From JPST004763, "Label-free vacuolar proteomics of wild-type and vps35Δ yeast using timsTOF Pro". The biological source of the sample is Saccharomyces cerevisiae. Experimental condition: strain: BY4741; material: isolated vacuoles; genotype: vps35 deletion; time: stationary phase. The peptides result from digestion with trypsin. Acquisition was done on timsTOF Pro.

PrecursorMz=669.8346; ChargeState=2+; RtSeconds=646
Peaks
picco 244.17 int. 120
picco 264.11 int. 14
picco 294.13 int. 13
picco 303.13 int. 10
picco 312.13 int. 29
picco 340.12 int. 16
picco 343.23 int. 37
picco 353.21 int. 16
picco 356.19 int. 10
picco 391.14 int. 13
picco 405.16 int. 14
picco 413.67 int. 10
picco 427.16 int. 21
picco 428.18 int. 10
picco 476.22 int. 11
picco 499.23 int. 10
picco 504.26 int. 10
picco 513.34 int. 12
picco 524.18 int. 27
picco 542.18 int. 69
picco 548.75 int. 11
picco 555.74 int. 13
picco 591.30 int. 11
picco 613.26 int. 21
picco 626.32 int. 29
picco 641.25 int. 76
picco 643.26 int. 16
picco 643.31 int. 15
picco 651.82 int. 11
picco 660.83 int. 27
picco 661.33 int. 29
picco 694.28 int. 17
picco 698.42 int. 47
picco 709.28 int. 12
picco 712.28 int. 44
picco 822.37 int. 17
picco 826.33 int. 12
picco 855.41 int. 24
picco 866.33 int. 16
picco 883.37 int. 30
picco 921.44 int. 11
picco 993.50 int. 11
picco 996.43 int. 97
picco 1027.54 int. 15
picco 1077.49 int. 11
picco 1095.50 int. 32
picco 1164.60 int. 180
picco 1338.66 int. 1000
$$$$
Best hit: SSHDDVANGIVPK
ID confidence: very strong, 99%
PTMs: none
Chemical formula: C56H91N17O21
Theoretical neutral mass: 1337.6575 Da
Explained intensity: 88%
Protein: Increased sodium tolerance protein 2 (IST2, P38250)
Position in protein: 590-602
Organism: Saccharomyces cerevisiae
Measured neutral mass: 1337.655 Da
Assignments: 244.17 y2, 312.13 b3, 343.23 y3, 356.19 internal ANGI, 405.16 b8-NH3^2, 413.67 b8^2, 427.16 b4, 513.34 y5, 524.18 b5-H2O, 542.18 b5, 613.26 a6, 626.32 y12^2, 641.25 b6, 660.83 precursor-H2O^2, 661.33 precursor-NH3^2, 694.28 b7-H2O, 698.42 y7, 712.28 b7, 826.33 b8, 866.33 b9-NH3, 883.37 b9, 996.43 b10, 1027.54 y10, 1077.49 b11-H2O, 1095.50 b11, 1164.60 y11, 1338.66 precursor